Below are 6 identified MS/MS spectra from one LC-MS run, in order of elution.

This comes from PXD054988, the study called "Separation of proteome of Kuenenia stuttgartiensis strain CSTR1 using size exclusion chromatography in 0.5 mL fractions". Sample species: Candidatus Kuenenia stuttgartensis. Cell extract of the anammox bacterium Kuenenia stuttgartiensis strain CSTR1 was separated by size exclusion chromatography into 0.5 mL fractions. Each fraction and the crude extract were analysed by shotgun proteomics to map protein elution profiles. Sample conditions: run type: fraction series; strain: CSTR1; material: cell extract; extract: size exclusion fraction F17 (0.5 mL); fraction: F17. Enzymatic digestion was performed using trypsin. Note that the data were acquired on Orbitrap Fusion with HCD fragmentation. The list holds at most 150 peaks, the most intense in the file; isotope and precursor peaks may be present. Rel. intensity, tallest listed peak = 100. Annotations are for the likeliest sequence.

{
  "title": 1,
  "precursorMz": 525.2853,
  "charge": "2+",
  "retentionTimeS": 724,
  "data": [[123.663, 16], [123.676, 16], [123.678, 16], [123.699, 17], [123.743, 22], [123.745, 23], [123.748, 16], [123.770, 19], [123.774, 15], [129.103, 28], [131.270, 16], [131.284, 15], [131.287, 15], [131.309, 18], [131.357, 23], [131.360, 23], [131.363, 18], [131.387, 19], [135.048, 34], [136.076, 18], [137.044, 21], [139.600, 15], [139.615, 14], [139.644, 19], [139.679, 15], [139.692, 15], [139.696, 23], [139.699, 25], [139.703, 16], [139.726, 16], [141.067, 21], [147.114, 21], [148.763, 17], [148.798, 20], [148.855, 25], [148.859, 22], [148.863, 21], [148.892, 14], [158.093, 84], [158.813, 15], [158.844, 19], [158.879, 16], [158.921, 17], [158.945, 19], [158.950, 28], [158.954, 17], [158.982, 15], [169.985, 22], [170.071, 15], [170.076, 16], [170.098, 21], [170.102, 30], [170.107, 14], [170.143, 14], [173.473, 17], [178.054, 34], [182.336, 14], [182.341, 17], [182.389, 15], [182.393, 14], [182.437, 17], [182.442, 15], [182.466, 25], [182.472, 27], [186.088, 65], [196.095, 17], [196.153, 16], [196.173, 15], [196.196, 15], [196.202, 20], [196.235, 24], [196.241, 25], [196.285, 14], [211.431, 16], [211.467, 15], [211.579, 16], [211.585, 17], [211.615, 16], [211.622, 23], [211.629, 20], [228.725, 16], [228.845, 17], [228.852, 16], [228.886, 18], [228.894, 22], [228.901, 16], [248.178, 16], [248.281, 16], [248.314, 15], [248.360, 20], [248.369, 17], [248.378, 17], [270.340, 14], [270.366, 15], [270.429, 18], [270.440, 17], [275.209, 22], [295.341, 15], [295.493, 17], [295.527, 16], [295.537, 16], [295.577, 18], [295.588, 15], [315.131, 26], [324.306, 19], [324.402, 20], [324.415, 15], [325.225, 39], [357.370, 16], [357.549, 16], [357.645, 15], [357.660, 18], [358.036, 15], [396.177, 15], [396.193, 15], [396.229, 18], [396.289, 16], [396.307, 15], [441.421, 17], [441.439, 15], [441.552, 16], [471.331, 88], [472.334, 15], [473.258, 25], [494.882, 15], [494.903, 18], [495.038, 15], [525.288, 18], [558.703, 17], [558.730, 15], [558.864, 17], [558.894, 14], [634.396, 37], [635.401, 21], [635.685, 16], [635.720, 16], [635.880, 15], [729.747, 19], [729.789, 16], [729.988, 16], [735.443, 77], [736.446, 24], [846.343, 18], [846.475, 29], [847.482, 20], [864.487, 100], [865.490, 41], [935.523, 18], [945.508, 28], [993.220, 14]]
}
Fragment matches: y1+ +K = 147.114; y2+ +K = 275.209; y4+ +PV = 471.331; y5+ +Y = 634.396; y6+ +T = 735.443; y7+ +E = 864.487; y8+ +A = 935.523; b2+ +NA = 186.088; b3+ +E = 315.131; y1-H2O+ = 129.103; y7-H2O+ = 846.475; a2+ = 158.093; precursor++ = 525.288; internal-PVK = 325.225; imm(Y) = 136.076; y4+ M+1 = 472.334; y5+ M+1 = 635.401; y6+ M+1 = 736.446; y7-H2O+ M+1 = 847.482; y7+ M+1 = 865.490
Plausible peptides:
- NAETYPVKK (prob. 99%)
Mods: none | Precursor mass error: +0.7 ppm | Cleavages seen: 7 of 8

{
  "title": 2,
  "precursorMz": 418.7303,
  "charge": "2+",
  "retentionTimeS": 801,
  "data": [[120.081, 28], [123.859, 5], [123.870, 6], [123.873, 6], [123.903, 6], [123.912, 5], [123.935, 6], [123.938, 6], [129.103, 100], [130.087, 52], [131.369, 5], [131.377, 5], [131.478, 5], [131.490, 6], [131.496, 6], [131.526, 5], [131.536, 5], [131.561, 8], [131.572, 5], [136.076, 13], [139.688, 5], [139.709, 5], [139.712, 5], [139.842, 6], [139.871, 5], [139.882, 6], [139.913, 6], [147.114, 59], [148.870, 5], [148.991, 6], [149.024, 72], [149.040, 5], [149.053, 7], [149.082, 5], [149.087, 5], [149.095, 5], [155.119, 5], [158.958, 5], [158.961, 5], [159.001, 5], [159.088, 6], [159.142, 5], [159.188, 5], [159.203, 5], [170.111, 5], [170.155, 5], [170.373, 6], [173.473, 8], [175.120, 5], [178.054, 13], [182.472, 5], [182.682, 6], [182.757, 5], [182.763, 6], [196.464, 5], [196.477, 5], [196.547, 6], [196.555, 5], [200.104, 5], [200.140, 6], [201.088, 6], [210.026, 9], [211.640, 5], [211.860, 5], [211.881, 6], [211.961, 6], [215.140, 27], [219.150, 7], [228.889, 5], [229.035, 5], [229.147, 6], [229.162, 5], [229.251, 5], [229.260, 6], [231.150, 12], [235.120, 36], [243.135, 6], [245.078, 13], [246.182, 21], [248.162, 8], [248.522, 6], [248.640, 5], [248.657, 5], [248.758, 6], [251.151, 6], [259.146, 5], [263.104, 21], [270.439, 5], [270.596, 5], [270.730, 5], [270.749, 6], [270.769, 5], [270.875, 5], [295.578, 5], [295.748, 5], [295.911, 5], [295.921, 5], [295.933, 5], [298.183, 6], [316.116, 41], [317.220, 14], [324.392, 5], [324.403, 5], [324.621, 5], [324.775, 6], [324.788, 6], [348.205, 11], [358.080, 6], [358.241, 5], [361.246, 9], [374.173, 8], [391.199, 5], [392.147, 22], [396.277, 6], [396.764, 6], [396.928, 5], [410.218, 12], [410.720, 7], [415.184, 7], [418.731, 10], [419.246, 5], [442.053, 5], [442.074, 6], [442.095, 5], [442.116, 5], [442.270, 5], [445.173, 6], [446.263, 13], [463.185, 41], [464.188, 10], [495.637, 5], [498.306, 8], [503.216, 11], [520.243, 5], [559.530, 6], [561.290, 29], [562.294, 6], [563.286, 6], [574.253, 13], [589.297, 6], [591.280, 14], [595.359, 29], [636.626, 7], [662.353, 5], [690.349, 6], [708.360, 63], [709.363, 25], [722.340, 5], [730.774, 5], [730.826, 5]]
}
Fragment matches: y1+ +K = 147.114; y2+ +V = 246.182; y3+ +A = 317.220; y4+ +E = 446.263; y5+ +D = 561.290; y6+ +F = 708.360; b3+ +KFD = 391.199; b4+ +E = 520.243; b5+ +A = 591.280; b6+ +V = 690.349; y1-H2O+ = 129.103; y1-NH3+ = 130.087; b2-NH3+ = 259.146; b3-NH3+ = 374.173; b4-NH3+ = 503.216; b5-NH3+ = 574.253; a5+ = 563.286; a6+ = 662.353; precursor-NH3++ = 410.218; precursor++ = 418.731; internal-DEA = 316.116; internal-FDE = 392.147; internal-DEAV = 415.184; internal-FDEA = 463.185; imm(F) = 120.081; precursor-NH3++ M+1 = 410.720; internal-FDEA M+1 = 464.188; y5+ M+1 = 562.294; y6+ M+1 = 709.363
Plausible peptides:
- KFDEAVK (prob. 99%)
Mods: none | Precursor mass error: +2.5 ppm | Cleavages seen: 6 of 6 | Protein: Conserved hypothetical thioredoxin protein (KsCSTR_03830, Q1PXU8) | Position in protein: 97-103 | Organism: Kuenenia stuttgartiensis

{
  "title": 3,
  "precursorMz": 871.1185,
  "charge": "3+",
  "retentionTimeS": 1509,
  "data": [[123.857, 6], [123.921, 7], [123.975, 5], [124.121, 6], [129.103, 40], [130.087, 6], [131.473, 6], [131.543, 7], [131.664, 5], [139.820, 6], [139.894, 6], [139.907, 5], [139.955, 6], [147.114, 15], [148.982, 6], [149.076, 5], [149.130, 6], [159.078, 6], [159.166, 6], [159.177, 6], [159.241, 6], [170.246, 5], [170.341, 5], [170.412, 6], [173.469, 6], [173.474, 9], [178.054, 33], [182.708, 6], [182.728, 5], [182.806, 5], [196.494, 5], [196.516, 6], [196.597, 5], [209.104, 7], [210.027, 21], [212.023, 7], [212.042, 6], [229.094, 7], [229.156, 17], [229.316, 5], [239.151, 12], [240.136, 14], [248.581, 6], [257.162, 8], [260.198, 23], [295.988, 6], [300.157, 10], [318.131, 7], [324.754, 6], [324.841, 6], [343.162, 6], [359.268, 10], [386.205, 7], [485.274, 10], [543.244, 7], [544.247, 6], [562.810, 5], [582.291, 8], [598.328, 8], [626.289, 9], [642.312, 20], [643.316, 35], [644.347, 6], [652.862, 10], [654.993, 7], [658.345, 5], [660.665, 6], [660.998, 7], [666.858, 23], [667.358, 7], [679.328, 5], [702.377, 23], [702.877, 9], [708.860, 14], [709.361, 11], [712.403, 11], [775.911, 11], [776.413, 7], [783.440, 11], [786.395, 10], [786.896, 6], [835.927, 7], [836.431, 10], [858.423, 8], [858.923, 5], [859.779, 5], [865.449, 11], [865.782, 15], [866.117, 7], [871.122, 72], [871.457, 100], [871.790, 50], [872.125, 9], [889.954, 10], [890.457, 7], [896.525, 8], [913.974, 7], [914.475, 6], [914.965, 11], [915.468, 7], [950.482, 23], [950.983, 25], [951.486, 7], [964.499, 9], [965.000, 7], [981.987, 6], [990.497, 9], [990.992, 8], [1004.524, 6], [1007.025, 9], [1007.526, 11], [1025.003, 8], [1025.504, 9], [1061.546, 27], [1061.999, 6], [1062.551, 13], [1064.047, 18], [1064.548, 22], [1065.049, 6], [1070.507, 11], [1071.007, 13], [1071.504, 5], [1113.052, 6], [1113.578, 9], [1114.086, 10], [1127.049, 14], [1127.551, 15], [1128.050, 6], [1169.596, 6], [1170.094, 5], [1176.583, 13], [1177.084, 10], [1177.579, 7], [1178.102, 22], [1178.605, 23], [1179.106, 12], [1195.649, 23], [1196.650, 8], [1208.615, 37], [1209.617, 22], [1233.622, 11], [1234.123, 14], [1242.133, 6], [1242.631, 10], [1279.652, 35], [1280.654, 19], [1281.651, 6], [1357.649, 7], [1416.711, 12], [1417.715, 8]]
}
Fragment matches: y1+ +K = 147.114; y2+ +I = 260.198; y3+ +V = 359.268; y9+ = 1004.524; y10+ +G = 1061.546; y11+ +F = 1208.615; y12+ +A = 1279.652; y13+ +H = 1416.711; y13++ = 708.860; y16++ +NNA = 858.423; y17++ +L = 914.965; y18++ +A = 950.482; y19++ +I = 1007.025; y20++ +N = 1064.047; y21++ +V = 1113.578; y22++ +E = 1178.102; y23++ +Q = 1242.133; b2+ +KQ = 257.162; b3+ +E = 386.205; b4+ +V = 485.274; b6+ +NI = 712.403; b7+ +A = 783.440; b8+ +L = 896.525; b10++ +NN = 562.810; b11+ +A = 1195.649; b11++ = 598.328; b12++ +H = 666.858; b13++ +A = 702.377; b14++ +F = 775.911; b17++ +GGN = 889.954; b19++ +NS = 990.497; b20++ +C[Carbamidomethyl] = 1070.507; b21++ +L = 1127.049; b22++ +V = 1176.583; y1-H2O+ = 129.103; y1-NH3+ = 130.087; y23-NH3++ = 1233.622; b2-H2O+ = 239.151; b2-NH3+ = 240.136; b5-NH3+ = 582.291; b12-NH3++ = 658.345; b19-NH3++ = 981.987; b20-NH3++ = 1061.999; precursor-NH3+++ = 865.449; precursor+++ = 871.122; internal-AH = 209.104; internal-NN = 229.094; internal-EVN = 343.162; b12++ M+1 = 667.358; b13++ M+1 = 702.877; y13++ M+1 = 709.361; b14++ M+1 = 776.413; y16++ M+1 = 858.923; precursor-NH3+++ M+1 = 865.782; precursor-NH3+++ M+2 = 866.117; precursor+++ M+1 = 871.457; precursor+++ M+2 = 871.790; precursor+++ M+3 = 872.125; b17++ M+1 = 890.457; y17++ M+1 = 915.468; y18++ M+1 = 950.983; y18++ M+2 = 951.486; b19++ M+1 = 990.992; y19++ M+1 = 1007.526; y10+ M+1 = 1062.551; y20++ M+1 = 1064.548; y20++ M+2 = 1065.049; b20++ M+1 = 1071.007; b20++ M+2 = 1071.504; y21++ M+1 = 1114.086; b21++ M+1 = 1127.551; b21++ M+2 = 1128.050; b22++ M+1 = 1177.084; b22++ M+2 = 1177.579; y22++ M+1 = 1178.605; y22++ M+2 = 1179.106; b11+ M+1 = 1196.650; y11+ M+1 = 1209.617; y23-NH3++ M+1 = 1234.123; y23++ M+1 = 1242.631; y12+ M+1 = 1280.654; y12+ M+2 = 1281.651; y13+ M+1 = 1417.715
Plausible peptides:
- KQEVNIALNNAHAFGGNNSC[Carbamidomethyl]LVIK (prob. 99%)
Mods: carbamidomethylation on C20 | Precursor mass error: +0.0 ppm | Cleavages seen: 20 of 23 | Protein: 3-oxoacyl-[acyl-carrier-protein] synthase 2 (fabF, Q1Q2X4) | Position in protein: 379-402 | Organism: Kuenenia stuttgartiensis

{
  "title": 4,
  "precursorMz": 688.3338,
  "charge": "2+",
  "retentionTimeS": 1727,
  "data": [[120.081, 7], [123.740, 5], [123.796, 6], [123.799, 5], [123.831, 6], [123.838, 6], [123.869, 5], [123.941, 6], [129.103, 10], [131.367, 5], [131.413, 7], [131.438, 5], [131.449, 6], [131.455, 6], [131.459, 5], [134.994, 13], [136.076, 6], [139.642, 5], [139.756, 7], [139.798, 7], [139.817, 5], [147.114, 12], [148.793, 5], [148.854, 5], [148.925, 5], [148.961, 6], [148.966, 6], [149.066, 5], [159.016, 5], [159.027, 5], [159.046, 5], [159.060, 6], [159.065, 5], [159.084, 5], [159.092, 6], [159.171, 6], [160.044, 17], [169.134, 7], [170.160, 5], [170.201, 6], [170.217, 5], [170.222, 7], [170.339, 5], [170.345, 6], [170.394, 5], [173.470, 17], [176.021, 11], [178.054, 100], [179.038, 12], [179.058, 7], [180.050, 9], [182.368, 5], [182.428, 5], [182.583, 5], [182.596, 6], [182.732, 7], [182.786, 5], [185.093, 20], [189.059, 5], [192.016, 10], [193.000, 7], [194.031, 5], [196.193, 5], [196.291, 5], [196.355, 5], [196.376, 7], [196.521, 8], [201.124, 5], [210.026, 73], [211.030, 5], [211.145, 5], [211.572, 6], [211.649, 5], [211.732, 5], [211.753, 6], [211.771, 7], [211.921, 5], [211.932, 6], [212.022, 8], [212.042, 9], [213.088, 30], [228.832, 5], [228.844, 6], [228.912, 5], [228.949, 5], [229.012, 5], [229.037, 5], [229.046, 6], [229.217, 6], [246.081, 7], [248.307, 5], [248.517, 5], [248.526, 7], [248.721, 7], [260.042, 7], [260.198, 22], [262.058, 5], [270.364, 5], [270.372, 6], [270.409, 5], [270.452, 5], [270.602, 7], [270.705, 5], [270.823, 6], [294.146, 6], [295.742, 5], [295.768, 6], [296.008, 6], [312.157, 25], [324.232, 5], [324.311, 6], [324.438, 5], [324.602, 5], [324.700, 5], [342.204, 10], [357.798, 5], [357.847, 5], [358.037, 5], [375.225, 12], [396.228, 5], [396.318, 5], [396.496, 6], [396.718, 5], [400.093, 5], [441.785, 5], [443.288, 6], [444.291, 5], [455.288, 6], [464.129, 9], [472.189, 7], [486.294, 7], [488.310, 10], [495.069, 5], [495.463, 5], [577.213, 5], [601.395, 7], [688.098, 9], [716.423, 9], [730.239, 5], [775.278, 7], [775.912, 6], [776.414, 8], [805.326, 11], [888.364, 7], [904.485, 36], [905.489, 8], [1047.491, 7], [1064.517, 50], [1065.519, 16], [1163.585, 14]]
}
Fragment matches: y1+ +K = 147.114; y2+ +I = 260.198; y3+ +D = 375.225; y4+ +I = 488.310; y5+ +I = 601.395; y6+ +D = 716.423; y8+ +GM = 904.485; y9+ +C[Carbamidomethyl] = 1064.517; y10+ +V = 1163.585; b2+ +DP = 213.088; b3+ +V = 312.157; b4+ +C[Carbamidomethyl] = 472.189; b7+ +GMD = 775.278; b8+ +I = 888.364; y1-H2O+ = 129.103; y9-NH3+ = 1047.491; b3-H2O+ = 294.146; a2+ = 185.093; internal-DII = 342.204; internal-IIDI = 455.288; internal-C[Carbamidomethyl]GMD = 464.129; y8+ M+1 = 905.489; y9+ M+1 = 1065.519
Plausible peptides:
- DPVC[Carbamidomethyl]GMDIIDIK (prob. 99%)
Mods: carbamidomethylation on C4 | Precursor mass error: +0.5 ppm | Cleavages seen: 9 of 11 | Protein: Exported protein (KsCSTR_31820, A0A6G7GSY7) | Position in protein: 64-75 | Organism: Kuenenia stuttgartiensis

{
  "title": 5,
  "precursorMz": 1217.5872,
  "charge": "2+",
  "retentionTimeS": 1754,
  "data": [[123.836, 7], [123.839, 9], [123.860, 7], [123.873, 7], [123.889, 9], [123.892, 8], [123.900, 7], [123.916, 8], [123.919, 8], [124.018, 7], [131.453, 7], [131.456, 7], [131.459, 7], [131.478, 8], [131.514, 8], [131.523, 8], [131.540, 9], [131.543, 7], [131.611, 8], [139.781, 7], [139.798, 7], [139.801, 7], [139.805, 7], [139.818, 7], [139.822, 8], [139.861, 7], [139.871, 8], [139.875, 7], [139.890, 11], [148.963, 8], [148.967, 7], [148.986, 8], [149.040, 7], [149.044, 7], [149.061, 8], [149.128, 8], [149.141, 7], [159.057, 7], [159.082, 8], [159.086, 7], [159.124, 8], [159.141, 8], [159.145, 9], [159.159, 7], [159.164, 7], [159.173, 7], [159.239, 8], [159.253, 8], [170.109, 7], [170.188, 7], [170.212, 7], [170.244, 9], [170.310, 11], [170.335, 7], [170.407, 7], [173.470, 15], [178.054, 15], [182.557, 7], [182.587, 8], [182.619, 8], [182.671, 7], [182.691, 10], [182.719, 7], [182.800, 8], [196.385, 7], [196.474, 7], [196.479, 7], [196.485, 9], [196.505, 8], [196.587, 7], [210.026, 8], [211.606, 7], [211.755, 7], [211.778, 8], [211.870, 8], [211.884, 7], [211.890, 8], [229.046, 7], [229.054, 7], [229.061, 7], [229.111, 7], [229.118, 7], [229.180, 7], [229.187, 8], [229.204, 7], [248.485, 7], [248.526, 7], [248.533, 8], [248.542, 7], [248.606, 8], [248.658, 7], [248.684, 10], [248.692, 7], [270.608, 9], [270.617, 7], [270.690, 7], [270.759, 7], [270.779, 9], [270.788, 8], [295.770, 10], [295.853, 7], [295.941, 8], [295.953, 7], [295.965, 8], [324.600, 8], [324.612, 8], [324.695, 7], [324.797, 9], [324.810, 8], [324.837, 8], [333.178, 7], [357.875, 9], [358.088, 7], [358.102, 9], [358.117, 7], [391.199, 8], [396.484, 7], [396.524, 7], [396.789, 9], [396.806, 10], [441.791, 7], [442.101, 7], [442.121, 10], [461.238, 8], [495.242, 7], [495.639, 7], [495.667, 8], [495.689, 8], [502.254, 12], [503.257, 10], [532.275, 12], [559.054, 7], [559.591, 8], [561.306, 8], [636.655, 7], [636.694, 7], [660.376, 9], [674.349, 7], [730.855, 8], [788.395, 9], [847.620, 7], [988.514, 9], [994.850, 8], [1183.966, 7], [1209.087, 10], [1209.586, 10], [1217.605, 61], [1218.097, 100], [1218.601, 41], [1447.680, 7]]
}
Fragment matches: y3+ +ADK = 333.178; y4+ +Q = 461.238; y5+ +A = 532.275; y7+ +AA = 674.349; y8+ +N = 788.395; b3+ +KFD = 391.199; b5+ +GI = 561.306; b6+ +V = 660.376; b9+ +EQA = 988.514; precursor-NH3++ = 1209.087; precursor++ = 1217.605; precursor-NH3++ M+1 = 1209.586; precursor++ M+1 = 1218.097; precursor++ M+2 = 1218.601
Plausible peptides:
- KFDGIVEQATEDELANAAAQADK (prob. 90%)
Mods: none | Precursor mass error: -2.5 ppm | Cleavages seen: 9 of 22 | Protein: Threonine synthase (KsCSTR_15440, Q1Q1K9) | Position in protein: 335-357 | Organism: Kuenenia stuttgartiensis

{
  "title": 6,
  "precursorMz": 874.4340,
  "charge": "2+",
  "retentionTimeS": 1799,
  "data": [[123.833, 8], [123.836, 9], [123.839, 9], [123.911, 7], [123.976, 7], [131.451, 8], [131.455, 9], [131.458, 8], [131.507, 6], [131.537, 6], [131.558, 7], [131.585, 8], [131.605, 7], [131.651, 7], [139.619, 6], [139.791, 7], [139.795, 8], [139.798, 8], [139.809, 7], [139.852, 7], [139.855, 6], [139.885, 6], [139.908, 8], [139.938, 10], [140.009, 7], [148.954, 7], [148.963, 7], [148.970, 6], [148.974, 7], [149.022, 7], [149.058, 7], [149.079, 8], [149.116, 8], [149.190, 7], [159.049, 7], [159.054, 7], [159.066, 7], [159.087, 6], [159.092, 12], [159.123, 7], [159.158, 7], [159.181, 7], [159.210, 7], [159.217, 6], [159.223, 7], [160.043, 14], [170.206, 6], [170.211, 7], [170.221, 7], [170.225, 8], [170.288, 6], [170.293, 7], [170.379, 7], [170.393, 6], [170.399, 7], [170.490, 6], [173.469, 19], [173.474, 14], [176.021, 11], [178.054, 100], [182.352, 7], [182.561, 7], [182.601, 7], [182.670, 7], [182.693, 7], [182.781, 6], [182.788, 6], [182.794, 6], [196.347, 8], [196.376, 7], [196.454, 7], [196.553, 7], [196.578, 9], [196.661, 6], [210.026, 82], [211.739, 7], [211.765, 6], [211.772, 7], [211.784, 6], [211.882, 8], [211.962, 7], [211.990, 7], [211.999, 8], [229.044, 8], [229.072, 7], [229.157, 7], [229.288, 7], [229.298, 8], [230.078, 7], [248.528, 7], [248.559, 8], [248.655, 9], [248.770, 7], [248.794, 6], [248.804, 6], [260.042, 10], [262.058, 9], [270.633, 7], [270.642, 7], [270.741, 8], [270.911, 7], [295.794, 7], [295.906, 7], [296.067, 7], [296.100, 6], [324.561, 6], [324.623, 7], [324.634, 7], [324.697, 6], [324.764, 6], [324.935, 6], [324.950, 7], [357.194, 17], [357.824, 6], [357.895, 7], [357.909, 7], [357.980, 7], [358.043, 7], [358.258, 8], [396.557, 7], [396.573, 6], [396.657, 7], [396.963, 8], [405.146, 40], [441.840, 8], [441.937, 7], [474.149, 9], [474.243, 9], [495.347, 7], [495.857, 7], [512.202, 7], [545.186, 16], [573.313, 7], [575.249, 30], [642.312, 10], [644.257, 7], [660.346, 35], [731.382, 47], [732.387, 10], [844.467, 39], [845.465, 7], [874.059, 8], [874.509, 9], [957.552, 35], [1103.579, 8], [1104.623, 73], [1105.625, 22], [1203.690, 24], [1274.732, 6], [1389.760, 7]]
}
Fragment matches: y4+ = 474.243; y5+ +V = 573.313; y6+ +S = 660.346; y7+ +A = 731.382; y8+ +L = 844.467; y9+ +L = 957.552; y10+ +F = 1104.623; y11+ +V = 1203.690; y12+ +A = 1274.732; y13+ +D = 1389.760; b2+ +ND = 230.078; b4+ +ED = 474.149; b5+ +A = 545.186; b6+ +V = 644.257; y7+ M+1 = 732.387; y8+ M+1 = 845.465; y10+ M+1 = 1105.625
Plausible peptides:
- NDEDAVFLLASVNNAR (prob. 99%)
Mods: none | Precursor mass error: -0.1 ppm | Cleavages seen: 11 of 15 | Protein: 3-hydroxyacyl-[acyl-carrier-protein] dehydratase (fabZ, Q1Q2X5) | Position in protein: 80-95 | Organism: Kuenenia stuttgartiensis